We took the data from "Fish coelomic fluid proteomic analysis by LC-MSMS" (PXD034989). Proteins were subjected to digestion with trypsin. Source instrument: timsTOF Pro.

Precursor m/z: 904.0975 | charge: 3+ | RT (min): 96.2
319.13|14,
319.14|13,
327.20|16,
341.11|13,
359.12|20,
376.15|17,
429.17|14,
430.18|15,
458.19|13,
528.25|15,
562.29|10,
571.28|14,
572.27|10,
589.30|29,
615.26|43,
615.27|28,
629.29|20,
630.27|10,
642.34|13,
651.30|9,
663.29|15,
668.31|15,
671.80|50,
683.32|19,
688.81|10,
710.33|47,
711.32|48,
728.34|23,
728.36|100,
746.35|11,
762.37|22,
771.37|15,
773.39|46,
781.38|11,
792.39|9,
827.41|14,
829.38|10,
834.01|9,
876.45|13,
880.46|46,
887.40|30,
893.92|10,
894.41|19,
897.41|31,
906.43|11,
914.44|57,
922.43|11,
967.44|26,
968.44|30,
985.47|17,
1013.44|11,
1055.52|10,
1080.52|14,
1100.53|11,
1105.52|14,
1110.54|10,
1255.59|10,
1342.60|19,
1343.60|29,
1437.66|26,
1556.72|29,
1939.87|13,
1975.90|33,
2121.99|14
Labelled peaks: 327.20 = internal LVN, 359.12 = y3-NH3, 376.15 = y3, 429.17 = internal ANNE, 458.19 = y4-NH3, 571.28 = y5-NH3, 629.29 = b6, 710.33 = b7-H2O, 711.32 = b7-NH3, 728.36 = b7, 792.39 = y7, 897.41 = b8-NH3, 906.43 = y8, 914.44 = b8, 968.44 = b9-NH3, 985.47 = b9, 1255.59 = y11, 1342.60 = b12, 1343.60 = b12 M+1, 1437.66 = b13-H2O, 1556.72 = b14, 1975.90 = b18
Peptide matches:
- LDANTNVWANNEITTFNGFLVNQD (90%)
Precursor error: +1.3 ppm
Cleavages seen: 11 of 23
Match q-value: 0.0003
Precursor neutral mass: 2709.271 Da
Residues whose order the peaks leave open: L1-N6, N10-E12, T15-F16, F19-V21, N22-D24